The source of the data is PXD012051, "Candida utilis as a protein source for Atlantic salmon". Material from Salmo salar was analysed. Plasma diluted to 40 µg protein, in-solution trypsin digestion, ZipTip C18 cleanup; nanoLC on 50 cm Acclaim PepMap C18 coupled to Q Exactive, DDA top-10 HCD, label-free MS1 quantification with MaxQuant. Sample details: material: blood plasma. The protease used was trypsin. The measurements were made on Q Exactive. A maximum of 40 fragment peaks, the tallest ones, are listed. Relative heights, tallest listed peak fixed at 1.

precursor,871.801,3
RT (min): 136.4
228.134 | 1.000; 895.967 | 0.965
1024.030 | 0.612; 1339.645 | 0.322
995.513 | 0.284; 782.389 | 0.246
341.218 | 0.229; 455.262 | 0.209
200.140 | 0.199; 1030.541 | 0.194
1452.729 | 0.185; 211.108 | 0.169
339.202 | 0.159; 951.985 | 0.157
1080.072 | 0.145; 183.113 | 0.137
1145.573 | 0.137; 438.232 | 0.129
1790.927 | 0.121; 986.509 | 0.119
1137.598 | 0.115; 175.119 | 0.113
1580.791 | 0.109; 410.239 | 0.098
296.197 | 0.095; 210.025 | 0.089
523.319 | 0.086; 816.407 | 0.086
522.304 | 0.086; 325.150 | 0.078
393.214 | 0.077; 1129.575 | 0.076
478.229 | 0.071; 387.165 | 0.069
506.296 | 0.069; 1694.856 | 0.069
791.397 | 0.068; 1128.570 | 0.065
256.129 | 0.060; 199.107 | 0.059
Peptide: INLNLGPTPIQIH[Carbamidomethyl]DLTYMFLSR [90%]
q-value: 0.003 | Observed mass: 2612.381 Da | Residues the ladder does not order: I1-N2, L5-T8, P9-I10, L15-T16, Y17-M18, F19-S21
Peak labels: 175.119 = y1; 199.107 = internal PT; 200.140 = a2; 211.108 = b2-NH3; 228.134 = b2; 256.129 = internal GPT; 339.202 = internal PIQ; 341.218 = b3; 438.232 = b4-NH3; 455.262 = b4; 522.304 = y4; 782.389 = y12-NH3++; 816.407 = y6; 895.967 = y14++; 986.509 = y16-NH3++; 1030.541 = y8; 1080.072 = y18++; 1128.570 = y19-NH3++; 1145.573 = y9; 1339.645 = y10; 1452.729 = y11; 1580.791 = y12; 1790.927 = y14